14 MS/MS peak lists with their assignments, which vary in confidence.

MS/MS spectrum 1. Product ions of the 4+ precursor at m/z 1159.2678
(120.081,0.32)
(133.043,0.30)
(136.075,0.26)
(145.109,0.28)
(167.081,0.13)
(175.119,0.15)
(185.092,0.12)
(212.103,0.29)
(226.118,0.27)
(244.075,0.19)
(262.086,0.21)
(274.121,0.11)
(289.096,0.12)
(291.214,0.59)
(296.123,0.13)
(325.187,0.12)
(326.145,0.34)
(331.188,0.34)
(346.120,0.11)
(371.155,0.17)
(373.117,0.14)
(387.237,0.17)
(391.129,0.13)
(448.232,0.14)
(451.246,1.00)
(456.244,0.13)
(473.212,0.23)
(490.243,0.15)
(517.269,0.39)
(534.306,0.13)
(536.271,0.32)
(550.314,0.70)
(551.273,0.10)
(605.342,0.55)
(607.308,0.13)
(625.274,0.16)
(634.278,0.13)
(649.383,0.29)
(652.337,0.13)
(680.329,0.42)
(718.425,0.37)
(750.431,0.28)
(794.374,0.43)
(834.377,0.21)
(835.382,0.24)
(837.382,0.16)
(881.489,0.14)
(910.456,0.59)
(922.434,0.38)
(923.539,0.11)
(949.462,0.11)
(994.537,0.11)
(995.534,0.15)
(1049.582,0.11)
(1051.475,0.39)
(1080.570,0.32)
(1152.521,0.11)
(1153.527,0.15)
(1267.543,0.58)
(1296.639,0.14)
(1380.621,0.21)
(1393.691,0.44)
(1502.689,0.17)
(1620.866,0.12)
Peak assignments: y1 291.214, y2 451.246, y3 550.314, y4 649.383, y5 750.431, y6 910.456, y8 1080.570, y10 1296.639, y11 1393.691, b1 331.188, b2 517.269, b3 680.329, b4 794.374, b5 922.434, b6 1051.475, b7 1152.521, b8 1267.543, b9 1380.621, a3 652.337, PS-18 internal 167.081, PS internal 185.092, PN internal 212.103, C[Carbamidomethyl]T-18 internal 244.075, C[Carbamidomethyl]T internal 262.086, LC[Carbamidomethyl] internal 274.121, C[Carbamidomethyl]Q internal 289.096, PNN internal 326.145, GC[Carbamidomethyl]Q internal 346.120, PSEG internal 371.155, C[Carbamidomethyl]TE-18 internal 373.117, C[Carbamidomethyl]TE internal 391.129, PNNF internal 473.212, Imm-F 120.081, Imm-C(cam) 133.043, Imm-Y 136.075, tag ion 145.109, b7 13C 1153.527
Candidate sequences:
1. [iTRAQ4plex]-WWYNQETDLC[Carbamidomethyl]TEFIYGGC[Carbamidomethyl]QGN[Deamidated]PNNFPSEGIC[Carbamidomethyl]TVVC[Carbamidomethyl]K[iTRAQ4plex] isolated at M+1, 20%
2. [iTRAQ4plex]-WWYNQETDLC[Carbamidomethyl]TEFIYGGC[Carbamidomethyl]QGNPN[Deamidated]NFPSEGIC[Carbamidomethyl]TVVC[Carbamidomethyl]K[iTRAQ4plex] isolated at M+1, 20%
3. [iTRAQ4plex]-WWYNQETDLC[Carbamidomethyl]TEFIYGGC[Carbamidomethyl]QGNPNNFPSEGIC[Carbamidomethyl]TVVC[Carbamidomethyl]K[iTRAQ4plex] isolated at M+2, 20%
4. [iTRAQ4plex]-WWYNQETDLC[Carbamidomethyl]TEFIYGGC[Carbamidomethyl]QGNPNN[Deamidated]FPSEGIC[Carbamidomethyl]TVVC[Carbamidomethyl]K[iTRAQ4plex] isolated at M+1, 20%
5. another sequence or form, 20%
Deamidation and a 13C precursor both add about 1 Da.

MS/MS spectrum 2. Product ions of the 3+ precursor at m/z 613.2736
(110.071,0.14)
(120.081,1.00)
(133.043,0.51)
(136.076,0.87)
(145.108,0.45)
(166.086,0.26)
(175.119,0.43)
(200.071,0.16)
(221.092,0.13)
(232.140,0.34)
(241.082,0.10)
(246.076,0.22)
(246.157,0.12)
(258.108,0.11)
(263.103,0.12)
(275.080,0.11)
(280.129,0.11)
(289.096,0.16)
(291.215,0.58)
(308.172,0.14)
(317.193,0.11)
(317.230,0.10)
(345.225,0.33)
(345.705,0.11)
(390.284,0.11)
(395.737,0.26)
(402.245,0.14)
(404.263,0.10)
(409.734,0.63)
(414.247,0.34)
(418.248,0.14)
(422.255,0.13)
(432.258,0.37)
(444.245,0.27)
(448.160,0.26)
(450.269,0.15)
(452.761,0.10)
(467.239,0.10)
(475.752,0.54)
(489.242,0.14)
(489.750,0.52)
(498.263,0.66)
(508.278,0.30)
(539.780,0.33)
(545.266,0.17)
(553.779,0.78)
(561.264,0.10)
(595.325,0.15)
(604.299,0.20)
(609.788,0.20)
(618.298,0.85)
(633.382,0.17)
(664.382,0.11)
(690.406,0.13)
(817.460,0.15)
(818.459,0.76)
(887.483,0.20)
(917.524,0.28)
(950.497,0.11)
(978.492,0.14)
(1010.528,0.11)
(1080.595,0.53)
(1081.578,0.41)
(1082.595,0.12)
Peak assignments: y1 166.086, y2 280.129, b3 633.382, b3^2 317.193, b4 690.406, b4^2 345.705, b5 818.459, b5^2 409.734, b6 978.492, b6^2 489.750, b7^2 553.779, b8^2 618.298, y2-17 263.103, b7-17^2 545.266, b8-17^2 609.788, a6 950.497, Imm-F 120.081, Imm-C(cam) 133.043, Imm-Y 136.076, tag ion 145.108
Candidate sequences:
1. [iTRAQ4plex]-K[iTRAQ4plex]SEGQC[Carbamidomethyl]QEYC[Carbamidomethyl]NF, 99%

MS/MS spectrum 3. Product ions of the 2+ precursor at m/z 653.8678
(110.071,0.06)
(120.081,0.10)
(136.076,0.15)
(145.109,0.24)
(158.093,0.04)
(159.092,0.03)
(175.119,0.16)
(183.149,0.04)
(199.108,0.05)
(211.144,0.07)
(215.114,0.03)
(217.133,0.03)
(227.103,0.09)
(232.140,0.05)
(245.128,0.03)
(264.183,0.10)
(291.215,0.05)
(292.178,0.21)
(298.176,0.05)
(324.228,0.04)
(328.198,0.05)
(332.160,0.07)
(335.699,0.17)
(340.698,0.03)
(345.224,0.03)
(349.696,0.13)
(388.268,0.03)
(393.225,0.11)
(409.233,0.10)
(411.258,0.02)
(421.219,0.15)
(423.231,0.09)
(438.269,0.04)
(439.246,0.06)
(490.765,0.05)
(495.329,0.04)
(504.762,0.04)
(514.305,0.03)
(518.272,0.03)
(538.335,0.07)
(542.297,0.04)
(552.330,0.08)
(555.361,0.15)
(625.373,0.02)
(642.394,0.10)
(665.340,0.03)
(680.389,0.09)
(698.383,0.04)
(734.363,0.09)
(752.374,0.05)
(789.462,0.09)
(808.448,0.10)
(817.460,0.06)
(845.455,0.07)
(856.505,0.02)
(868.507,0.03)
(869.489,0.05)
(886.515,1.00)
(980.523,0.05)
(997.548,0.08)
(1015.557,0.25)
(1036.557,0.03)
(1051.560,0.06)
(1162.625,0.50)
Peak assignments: y1 175.119, y2 232.140, y3 345.224, y5 555.361, y6 642.394, y7 789.462, y8 886.515, y9 1015.557, b1 292.178, b2 421.219, b3 518.272, b4 665.340, b5 752.374, y1-17 158.093, y2-17 215.114, y3-17 328.198, y5-17 538.335, y6-17 625.373, y8-18 868.507, y8-17 869.489, y9-18 997.548, b5-18 734.363, a1 264.183, a2 393.225, PL-28 internal 183.149, EP-28 internal 199.108, PL internal 211.144, PF-28 internal 217.133, EP internal 227.103, PF internal 245.128, SPL internal 298.176, PLL internal 324.228, PFS internal 332.160, SPLL internal 411.258, PFSPL internal 542.297, Imm-F 120.081, tag ion 145.109
Candidate sequences:
1. [iTRAQ4plex]-FEPFSPLLGR, 99%

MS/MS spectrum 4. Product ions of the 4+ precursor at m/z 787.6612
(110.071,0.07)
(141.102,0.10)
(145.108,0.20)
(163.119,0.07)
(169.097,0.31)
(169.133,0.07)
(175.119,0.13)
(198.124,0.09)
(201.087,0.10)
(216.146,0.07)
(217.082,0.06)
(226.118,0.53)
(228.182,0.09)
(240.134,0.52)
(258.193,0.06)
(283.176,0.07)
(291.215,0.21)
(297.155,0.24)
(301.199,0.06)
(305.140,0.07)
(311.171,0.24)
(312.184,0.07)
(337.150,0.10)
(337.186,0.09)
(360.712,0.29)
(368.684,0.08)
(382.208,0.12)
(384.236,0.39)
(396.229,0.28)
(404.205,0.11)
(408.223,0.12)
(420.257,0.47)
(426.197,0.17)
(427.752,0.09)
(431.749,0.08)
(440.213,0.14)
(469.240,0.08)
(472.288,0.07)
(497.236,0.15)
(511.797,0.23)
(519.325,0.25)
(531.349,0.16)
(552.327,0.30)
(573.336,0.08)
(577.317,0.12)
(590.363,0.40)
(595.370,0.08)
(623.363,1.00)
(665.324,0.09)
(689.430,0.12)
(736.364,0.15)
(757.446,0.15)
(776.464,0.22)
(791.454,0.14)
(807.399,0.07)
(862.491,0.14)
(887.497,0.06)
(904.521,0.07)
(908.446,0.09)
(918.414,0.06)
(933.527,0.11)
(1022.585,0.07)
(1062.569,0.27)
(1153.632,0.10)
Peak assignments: y2 420.257, y3 519.325, y4 590.363, y5 689.430, y6 776.464, y7 904.521, b1 216.146, b3 384.236, b5 552.327, b6 623.363, b8 791.454, b9 862.491, b10 933.527, b11 1062.569, y4-17 573.336, y7-17 887.497, a6 595.370, APA internal 240.134, PQA internal 297.155, APAA internal 311.171, PAPA internal 337.186, PAAAA internal 382.208, PAPAA internal 408.223, AEPQ internal 426.197, PAAAE internal 440.213, PAAAAS internal 469.240, PQAEA internal 497.236, tag ion 145.108
Candidate sequences:
1. [iTRAQ4plex]-APAPAAPAAAEPQAEAPAAAASSEQSVAVK[iTRAQ4plex]E isolated at M+1, 90%

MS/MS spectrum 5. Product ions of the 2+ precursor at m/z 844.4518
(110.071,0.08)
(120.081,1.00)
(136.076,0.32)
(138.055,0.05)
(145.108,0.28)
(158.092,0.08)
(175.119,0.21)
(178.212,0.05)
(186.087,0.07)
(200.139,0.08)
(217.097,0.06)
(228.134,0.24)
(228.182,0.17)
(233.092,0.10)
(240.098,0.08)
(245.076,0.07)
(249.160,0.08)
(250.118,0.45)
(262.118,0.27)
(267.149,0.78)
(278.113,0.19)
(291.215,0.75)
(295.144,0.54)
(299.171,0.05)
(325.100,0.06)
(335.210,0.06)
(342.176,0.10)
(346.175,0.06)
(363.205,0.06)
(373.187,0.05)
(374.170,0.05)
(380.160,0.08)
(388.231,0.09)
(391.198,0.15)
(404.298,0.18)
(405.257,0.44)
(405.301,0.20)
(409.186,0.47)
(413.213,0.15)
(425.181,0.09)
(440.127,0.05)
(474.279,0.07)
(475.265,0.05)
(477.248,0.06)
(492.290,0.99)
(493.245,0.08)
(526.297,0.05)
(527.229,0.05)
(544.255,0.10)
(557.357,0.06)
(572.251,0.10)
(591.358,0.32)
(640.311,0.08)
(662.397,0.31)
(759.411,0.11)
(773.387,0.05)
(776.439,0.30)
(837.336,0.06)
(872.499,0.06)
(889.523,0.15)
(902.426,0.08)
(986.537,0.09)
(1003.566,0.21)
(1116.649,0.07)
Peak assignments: y1 291.215, y2 405.257, y3 492.290, y4 591.358, y5 662.397, y6 776.439, y7 889.523, y8 1003.566, y9 1116.649, b2 295.144, b3 409.186, b4 572.251, y2-17 388.231, y3-18 474.279, y3-17 475.265, y6-17 759.411, y7-17 872.499, y8-17 986.537, a2 267.149, a4 544.255, NA-28 internal 158.092, NA internal 186.087, IN-28 internal 200.139, IN internal 228.134, NY-28 internal 250.118, FN internal 262.118, NY internal 278.113, LNA internal 299.171, NLN internal 342.176, NYI internal 391.198, NLNA internal 413.213, FNY internal 425.181, Imm-F 120.081, Imm-Y 136.076, tag ion 145.108
Candidate sequences:
1. FFNYINLNAVSNK[iTRAQ4plex], 99%

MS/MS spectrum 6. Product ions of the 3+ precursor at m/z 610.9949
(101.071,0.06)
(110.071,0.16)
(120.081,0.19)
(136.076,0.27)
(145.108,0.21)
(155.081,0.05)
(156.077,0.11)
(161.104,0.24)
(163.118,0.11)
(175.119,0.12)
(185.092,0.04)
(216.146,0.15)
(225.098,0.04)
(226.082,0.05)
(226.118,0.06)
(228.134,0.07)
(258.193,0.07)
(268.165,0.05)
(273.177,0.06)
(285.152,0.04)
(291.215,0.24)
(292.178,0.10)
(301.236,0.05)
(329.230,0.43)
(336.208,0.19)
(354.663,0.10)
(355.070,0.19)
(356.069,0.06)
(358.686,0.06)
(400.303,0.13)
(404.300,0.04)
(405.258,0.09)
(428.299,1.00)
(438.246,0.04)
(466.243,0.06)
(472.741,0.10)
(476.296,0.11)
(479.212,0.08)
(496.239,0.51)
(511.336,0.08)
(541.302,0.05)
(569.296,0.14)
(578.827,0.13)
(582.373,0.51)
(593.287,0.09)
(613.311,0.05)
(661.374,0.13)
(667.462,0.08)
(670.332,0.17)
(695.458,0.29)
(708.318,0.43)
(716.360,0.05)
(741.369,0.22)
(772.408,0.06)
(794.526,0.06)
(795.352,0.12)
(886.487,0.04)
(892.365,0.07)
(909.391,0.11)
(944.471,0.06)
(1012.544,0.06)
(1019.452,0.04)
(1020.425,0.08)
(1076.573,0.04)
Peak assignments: y1 291.215, y2 405.258, y3 476.296, y5 661.374, y7 886.487, b3 569.296, b3^2 285.152, b4 716.360, b4^2 358.686, b6 944.471, b6^2 472.741, y6-17 772.408, a3 541.302, Imm-Q 101.071, Imm-H 110.071, Imm-F 120.081, tag ion 145.108
Candidate sequences:
1. [iTRAQ4plex]-WTHFIDPQGQANK[iTRAQ4plex] isolated at M+1, 90%

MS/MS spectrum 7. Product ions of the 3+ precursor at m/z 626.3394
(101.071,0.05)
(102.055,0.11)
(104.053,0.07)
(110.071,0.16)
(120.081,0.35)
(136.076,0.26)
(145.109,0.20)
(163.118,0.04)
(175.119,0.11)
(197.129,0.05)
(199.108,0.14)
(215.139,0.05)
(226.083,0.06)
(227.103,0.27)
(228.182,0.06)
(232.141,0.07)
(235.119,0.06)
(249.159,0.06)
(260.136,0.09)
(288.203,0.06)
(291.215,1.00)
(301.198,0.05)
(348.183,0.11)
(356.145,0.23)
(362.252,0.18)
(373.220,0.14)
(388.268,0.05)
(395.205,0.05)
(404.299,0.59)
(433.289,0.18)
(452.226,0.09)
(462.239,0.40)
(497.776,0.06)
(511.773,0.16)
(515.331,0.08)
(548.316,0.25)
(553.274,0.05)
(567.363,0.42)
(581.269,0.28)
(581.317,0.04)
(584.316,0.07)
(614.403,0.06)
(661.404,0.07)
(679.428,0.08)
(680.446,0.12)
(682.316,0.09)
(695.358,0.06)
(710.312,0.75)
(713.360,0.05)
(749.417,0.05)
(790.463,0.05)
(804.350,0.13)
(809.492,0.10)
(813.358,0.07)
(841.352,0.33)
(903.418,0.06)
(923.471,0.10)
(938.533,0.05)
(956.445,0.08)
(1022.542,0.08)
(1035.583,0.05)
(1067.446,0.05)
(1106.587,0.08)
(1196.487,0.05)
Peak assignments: y1 291.215, y2 404.299, y4 679.428, b1 260.136, b2 373.220, b4 584.316, b5 713.360, b7 956.445, y3-17 515.331, y5-17 790.463, a1 232.141, Imm-Q 101.071, Imm-E 102.055, Imm-F 120.081, tag ion 145.109
Candidate sequences:
1. [iTRAQ4plex]-DIPNENELQFQIK[iTRAQ4plex] isolated at M+1, 99%

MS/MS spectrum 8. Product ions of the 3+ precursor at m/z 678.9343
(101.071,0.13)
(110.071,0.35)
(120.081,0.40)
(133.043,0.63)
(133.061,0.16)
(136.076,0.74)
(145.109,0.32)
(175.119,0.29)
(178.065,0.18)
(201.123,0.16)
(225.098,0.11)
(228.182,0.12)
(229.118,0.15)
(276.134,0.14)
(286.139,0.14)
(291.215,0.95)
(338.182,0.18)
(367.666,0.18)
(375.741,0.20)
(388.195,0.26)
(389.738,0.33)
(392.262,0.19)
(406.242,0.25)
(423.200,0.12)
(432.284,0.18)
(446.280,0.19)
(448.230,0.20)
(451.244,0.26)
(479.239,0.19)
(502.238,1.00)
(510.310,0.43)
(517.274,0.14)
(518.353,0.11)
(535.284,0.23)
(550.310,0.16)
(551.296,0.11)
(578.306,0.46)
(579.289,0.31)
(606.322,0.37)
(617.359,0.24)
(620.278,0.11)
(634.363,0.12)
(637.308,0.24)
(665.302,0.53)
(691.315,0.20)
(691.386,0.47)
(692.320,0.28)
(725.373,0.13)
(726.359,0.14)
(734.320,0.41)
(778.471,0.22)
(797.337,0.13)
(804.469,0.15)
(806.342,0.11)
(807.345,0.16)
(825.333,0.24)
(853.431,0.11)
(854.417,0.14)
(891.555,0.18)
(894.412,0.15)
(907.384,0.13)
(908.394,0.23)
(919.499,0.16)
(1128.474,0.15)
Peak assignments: y1 133.061, b3 388.195, b4 502.238, b5 665.302, b6 825.333, a5 637.308, a6 797.337, Imm-H 110.071, Imm-F 120.081, Imm-C(cam) 133.043, Imm-Y 136.076, tag ion 145.109
Candidate sequences:
1. [iTRAQ4plex]-DGANYC[Carbamidomethyl]VTC[Carbamidomethyl]FDSHC[Carbamidomethyl]AN, 55%
2. another sequence or form, 45%

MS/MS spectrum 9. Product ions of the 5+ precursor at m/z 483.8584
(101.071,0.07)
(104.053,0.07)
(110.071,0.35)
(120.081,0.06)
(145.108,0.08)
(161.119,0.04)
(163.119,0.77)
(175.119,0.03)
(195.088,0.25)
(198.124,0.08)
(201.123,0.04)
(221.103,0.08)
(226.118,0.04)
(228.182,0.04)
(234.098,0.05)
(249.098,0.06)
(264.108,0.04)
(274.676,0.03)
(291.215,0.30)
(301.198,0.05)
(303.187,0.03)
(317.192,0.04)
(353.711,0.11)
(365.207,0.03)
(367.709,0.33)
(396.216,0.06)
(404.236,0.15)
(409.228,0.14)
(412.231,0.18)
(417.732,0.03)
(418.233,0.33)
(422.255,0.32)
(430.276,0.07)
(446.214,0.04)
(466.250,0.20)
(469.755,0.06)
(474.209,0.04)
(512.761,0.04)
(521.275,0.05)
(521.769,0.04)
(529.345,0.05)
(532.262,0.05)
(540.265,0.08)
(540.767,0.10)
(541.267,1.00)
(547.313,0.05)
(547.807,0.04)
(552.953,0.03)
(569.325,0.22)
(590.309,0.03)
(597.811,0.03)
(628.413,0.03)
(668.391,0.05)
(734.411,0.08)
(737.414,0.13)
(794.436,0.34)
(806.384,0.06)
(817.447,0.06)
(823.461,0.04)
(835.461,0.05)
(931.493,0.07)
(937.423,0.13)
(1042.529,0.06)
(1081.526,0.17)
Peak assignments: none
Candidate sequences: no reliable match

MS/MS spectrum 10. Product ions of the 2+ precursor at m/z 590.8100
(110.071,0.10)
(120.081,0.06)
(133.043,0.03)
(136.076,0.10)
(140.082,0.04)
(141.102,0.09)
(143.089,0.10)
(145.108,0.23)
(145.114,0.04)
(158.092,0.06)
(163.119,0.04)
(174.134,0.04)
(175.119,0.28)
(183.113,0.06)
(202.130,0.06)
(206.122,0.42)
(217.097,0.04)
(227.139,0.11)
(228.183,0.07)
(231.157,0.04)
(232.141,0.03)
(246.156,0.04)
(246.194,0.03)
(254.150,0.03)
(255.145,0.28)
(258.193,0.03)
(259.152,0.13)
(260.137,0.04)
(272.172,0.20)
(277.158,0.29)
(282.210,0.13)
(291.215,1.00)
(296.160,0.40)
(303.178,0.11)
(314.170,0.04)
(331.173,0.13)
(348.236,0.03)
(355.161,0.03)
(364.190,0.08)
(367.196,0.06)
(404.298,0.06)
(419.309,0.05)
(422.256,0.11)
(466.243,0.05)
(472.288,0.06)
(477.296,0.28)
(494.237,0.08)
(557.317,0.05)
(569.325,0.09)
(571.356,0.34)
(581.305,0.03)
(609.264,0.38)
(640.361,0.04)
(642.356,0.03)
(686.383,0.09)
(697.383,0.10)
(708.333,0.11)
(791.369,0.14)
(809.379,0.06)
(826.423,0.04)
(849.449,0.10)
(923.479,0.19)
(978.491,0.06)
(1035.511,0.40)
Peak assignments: y1 175.119, y2 272.172, y4 472.288, y5 571.356, y6 686.383, y7 849.449, y8 978.491, b1 202.130, b2 331.173, b3 494.237, b4 609.264, b5 708.333, b6 809.379, y1-17 158.092, y2-17 255.145, b6-18 791.369, a1 174.134, a2 303.178, a3 466.243, p-18^2 581.305, Imm-Y 136.076, tag ion 145.108
Candidate sequences:
1. [iTRAQ4plex]-GEYDVTVPR isolated at M+1, 99%

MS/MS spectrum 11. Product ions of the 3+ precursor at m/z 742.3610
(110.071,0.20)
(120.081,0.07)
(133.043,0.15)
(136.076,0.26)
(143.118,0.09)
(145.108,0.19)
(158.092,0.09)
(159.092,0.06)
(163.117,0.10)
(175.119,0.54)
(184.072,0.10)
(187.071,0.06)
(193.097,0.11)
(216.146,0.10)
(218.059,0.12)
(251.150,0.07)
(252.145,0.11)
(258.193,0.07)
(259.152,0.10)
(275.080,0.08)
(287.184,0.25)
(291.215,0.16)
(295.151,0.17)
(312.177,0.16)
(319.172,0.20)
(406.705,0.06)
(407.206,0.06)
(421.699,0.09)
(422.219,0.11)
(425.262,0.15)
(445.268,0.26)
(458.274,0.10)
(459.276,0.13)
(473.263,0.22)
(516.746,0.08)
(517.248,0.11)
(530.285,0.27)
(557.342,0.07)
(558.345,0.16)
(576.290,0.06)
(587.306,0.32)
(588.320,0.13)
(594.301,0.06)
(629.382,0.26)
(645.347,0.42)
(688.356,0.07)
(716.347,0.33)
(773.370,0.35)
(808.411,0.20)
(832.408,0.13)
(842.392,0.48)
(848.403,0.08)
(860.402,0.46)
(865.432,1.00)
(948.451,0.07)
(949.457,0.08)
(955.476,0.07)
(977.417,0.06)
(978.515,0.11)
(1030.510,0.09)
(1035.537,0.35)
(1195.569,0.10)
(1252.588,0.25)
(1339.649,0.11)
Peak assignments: y1 175.119, y2 312.177, y3 425.262, y4 588.320, y5 645.347, y6 808.411, y7 865.432, y8 978.515, y9 1035.537, y10 1195.569, y11 1252.588, y16^2 848.403, b1 216.146, b2 287.184, b3 473.263, b4 530.285, b5 587.306, b6 716.347, b7 773.370, b8 860.402, b10 1030.510, y1-17 158.092, y2-17 295.151, b8-18 842.392, b9-18 955.476, a3 445.268, a6 688.356, a8 832.408, GE internal 187.071, GC[Carbamidomethyl] internal 218.059, LH internal 251.150, GC[Carbamidomethyl]G internal 275.080, Imm-H 110.071, Imm-C(cam) 133.043, Imm-Y 136.076, Imm-W 159.092, tag ion 145.108
Candidate sequences:
1. [iTRAQ4plex]-AAWGGEGSLGC[Carbamidomethyl]GIGYGYLHR, 99%

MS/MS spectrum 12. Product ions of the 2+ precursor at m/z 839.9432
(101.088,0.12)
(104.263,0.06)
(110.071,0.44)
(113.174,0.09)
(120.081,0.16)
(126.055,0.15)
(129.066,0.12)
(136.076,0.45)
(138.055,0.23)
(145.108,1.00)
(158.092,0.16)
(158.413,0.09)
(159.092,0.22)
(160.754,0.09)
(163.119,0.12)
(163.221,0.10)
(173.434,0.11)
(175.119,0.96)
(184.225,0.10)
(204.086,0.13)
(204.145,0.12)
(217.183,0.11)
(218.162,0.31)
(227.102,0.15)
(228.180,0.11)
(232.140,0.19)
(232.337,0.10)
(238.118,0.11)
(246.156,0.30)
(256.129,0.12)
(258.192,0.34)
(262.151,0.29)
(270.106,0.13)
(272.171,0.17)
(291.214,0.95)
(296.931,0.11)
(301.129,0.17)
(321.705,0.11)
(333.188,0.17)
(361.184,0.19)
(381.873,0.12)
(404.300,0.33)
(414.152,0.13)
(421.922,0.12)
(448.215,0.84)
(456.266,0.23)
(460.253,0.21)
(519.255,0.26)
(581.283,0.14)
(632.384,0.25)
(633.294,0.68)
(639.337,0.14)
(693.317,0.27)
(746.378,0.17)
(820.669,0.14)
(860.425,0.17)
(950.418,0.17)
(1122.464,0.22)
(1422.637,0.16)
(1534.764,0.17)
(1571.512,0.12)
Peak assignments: y1 291.214, y2 404.300, y4 632.384, b1 246.156, b2 333.188, b3 448.215, b4 519.255, b5 633.294, b6 746.378, b7 860.425, a1 218.162, Imm-W 159.092, tag ion 145.108
Candidate sequences:
1. [iTRAQ4plex]-TSDANINWNNLK[iTRAQ4plex] isolated at M+1, 99%

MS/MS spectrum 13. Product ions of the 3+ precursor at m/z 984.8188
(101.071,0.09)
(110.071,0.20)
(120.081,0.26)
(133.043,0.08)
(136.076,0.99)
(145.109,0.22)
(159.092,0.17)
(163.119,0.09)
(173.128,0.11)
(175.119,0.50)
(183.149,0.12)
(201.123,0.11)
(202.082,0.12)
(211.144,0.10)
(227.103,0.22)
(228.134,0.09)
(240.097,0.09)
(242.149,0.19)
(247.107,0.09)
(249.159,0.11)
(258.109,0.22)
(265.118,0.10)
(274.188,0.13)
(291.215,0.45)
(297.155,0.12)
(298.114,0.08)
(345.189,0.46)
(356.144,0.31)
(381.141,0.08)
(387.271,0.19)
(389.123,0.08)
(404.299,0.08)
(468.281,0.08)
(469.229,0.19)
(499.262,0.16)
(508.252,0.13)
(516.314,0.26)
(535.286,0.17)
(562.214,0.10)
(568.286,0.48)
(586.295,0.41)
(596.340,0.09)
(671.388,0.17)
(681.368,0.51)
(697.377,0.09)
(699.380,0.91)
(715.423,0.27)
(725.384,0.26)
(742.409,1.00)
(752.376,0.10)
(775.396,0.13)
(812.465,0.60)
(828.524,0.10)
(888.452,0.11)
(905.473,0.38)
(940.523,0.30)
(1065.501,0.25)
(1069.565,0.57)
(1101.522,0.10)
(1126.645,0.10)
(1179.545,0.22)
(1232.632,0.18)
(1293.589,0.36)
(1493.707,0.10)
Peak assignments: y1 175.119, y2 274.188, y3 387.271, y4 516.314, y6 742.409, y7 905.473, y8 1065.501, y9 1179.545, y10 1293.589, y12 1493.707, b2 345.189, b4 499.262, b5 586.295, b6 699.380, b7 812.465, b8 940.523, b9 1069.565, b10 1232.632, y6-17 725.384, y7-17 888.452, b5-18 568.286, b6-18 681.368, a6 671.388, SL-28 internal 173.128, SL internal 201.123, NS internal 202.082, EP internal 227.103, IN internal 228.134, QE-18 internal 240.097, LQ internal 242.149, QE internal 258.109, PEE internal 356.144, NNC[Carbamidomethyl] internal 389.123, PGSLL internal 468.281, PEEI internal 469.229, PGSLLQ internal 596.340, Imm-Q 101.071, Imm-C(cam) 133.043, Imm-Y 136.076, tag ion 145.109
Candidate sequences:
1. [iTRAQ4plex]-AEPGSLLQEYINSINNC[Carbamidomethyl]YPEEIVR, 90%

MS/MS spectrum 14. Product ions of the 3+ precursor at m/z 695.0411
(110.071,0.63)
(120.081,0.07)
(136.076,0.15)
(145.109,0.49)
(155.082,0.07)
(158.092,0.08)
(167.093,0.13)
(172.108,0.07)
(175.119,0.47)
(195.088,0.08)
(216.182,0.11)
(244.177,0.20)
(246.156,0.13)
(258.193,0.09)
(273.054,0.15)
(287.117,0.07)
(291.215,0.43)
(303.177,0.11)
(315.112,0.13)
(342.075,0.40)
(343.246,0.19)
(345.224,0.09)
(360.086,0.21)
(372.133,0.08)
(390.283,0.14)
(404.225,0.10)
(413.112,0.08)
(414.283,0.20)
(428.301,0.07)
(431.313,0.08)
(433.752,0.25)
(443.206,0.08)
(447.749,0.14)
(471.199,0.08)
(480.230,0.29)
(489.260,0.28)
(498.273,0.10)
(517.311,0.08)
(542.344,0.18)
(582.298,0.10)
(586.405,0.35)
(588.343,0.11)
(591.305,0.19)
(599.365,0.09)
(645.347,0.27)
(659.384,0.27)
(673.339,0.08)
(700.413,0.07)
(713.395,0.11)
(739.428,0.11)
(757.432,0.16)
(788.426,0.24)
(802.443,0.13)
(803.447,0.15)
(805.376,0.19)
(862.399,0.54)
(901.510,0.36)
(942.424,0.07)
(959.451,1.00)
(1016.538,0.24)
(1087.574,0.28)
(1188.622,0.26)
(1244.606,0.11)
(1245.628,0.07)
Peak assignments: y1 175.119, y2 246.156, y4 404.225, y5 517.311, y6 588.343, y7 659.384, y8 788.426, y9 901.510, y10 1016.538, y11 1087.574, y12 1188.622, b1 244.177, b2 343.246, b3 414.283, b4 542.344, b5 599.365, b6 700.413, b7 757.432, b8^2 447.749, b9^2 498.273, b11^2 591.305, y1-17 158.092, b7-18 739.428, b11-18^2 582.298, a1 216.182, GH-28 internal 167.093, GH internal 195.088, Imm-H 110.071, tag ion 145.109
Candidate sequences:
1. [iTRAQ4plex]-VVAQGTGHTADLEAALGTAR isolated at M+1, 99%

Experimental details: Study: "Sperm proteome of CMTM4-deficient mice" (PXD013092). Origin (species): Mus musculus. Peptides were produced with trypsin as the protease. For these measurements the instrument was Q Exactive.